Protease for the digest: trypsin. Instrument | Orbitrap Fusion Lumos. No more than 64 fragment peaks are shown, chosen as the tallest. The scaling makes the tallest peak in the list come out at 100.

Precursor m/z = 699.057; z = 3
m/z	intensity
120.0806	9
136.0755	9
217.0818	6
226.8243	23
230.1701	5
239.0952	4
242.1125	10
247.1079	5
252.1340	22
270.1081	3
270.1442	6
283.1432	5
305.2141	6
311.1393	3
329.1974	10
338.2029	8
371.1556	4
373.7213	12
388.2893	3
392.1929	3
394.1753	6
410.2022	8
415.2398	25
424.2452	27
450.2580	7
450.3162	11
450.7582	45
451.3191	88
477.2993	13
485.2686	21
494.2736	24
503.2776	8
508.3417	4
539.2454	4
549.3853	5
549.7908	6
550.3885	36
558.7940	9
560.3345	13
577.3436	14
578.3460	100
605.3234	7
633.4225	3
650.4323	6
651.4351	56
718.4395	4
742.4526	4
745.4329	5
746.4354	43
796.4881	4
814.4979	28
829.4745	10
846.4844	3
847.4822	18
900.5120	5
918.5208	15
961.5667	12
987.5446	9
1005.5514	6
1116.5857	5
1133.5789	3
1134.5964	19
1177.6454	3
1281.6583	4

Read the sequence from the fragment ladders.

In neutral form, the 3+ precursor at m/z 699.057 has a mass of 2094.149 Da.

y fragments, read from the C-terminus, starting with one water and one proton (19.018):
y1 451.3191: +432.3013 = K(+304.21)
y2 550.3885: +99.0694 = V
y3 651.4351: +101.0466 = T
y4 814.4979: +163.0628 = Y
y5 961.5667: +147.0688 = F
y7 1177.6454: +216.0787 = maybe C + L/I, or D + T, or E + S; order not shown
The last y ion falls 917.51 short of MH+, which corresponds to a gap that this step does not resolve

The b ladder begins at 1.007 (a proton) and is read from the N-terminus:
b2 477.2993: +476.2920 = maybe A + T, after taking off the terminal +304.21; order not shown
b3 578.3460: +101.0467 = T
b5 746.4354: +168.0894 = maybe A + P; order not shown
b6 847.4822: +101.0468 = T
b7 918.5208: +71.0386 = A
b8 1005.5514: +87.0306 = S
b9 1134.5964: +129.0450 = tentatively E
b10 1281.6583: +147.0619 = F

Reading, N- to C-terminus: <gap 476.2920>T<gap 168.0894>TAS<gap 129.0450>FYTVK[TMTpro] (unresolved stretches are given as masses).

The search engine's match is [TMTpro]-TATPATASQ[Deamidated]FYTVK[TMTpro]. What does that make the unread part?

476.2920 = [TMTpro]-TA (calculated 476.292)
168.0894 = PA (calculated 168.090)
129.0450 = Q[Deamidated] (calculated 129.043)
Its calculated mass is 2094.149 Da, and the precursor gives 2094.149.

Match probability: 0.99
Interpreted peaks:
ion	m/z
immonium F	120.08
immonium Y	136.08
internal SQ[Deamidated]	217.08
internal ATP-H2O	252.13
internal ATP	270.14
internal FY-CO	283.14
cleaved tag	305.21
internal FY	311.14
y1	451.32
b2	477.30
y2	550.39
b3-H2O	560.33
b3	578.35
y3-H2O	633.42
y3	651.44
a5	718.44
b5	746.44
y4-H2O	796.49
y4	814.50
b6-H2O	829.47
b6	847.48
b7-H2O	900.51
b7	918.52
y5	961.57
b8-H2O	987.54
b8	1005.55
b9-H2O	1116.59
b9	1134.60
y7	1177.65
b10	1281.66